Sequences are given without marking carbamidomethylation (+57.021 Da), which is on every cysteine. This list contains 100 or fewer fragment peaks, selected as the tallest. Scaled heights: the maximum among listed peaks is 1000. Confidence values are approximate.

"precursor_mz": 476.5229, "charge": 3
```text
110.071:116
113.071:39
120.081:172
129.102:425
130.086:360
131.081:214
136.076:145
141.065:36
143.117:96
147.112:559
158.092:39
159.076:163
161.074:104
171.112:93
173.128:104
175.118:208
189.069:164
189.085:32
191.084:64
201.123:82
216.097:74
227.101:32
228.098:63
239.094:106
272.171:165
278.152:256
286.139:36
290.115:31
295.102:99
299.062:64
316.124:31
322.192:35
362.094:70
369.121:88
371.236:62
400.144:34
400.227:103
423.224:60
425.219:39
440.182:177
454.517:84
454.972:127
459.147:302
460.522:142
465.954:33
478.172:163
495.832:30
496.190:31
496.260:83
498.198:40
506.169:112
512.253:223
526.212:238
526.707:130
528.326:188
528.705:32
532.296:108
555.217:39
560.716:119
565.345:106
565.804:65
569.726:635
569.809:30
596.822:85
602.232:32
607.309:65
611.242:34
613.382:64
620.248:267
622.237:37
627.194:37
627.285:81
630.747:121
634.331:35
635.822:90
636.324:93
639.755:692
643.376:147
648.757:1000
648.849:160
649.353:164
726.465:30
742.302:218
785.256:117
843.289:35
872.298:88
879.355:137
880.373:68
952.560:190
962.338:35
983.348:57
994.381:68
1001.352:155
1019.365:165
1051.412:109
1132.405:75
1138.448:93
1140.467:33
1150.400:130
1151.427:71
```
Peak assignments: y12(2+) (648.757) | y12-H2O(2+) (639.755) | y10(2+) (569.726) | y1 (147.112) | y1-H2O (129.102) | y1-NH3 (130.086) | y11(2+) (620.248) | y2 (278.152) | y9(2+) (526.212) | y4 (512.253) | y6 (742.302) | int(GT-CO) (131.081) | y7(2+) (440.182) | Imm-F (120.081) | b2 (189.069) | int(GT) (159.076) | y7 (879.355) | b11 (1150.400) | y10-H2O(2+) (560.716) | Imm-H (110.071) | y9 (1051.412) | a2 (161.074) | y10 (1138.448) | y5 (627.285) | b11-H2O (1132.405) | y8 (994.381) | y3 (425.219) | int(GT-H2O) (141.065) | y11-H2O(2+) (611.242) | int(TS) (189.085) | b3 (290.115)
Likeliest peptide: MGTSGDHDDSFMK [high]
Molecular formula: C57H86N16O23S2 | Calculated mass: 1426.5493 Da | Precursor mass error: -1.7 ppm | Backbone bonds with an ion: 12 of 12 | Residues whose order the peaks leave open: none

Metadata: Taxon: Homo sapiens. Fragmentation: HCD.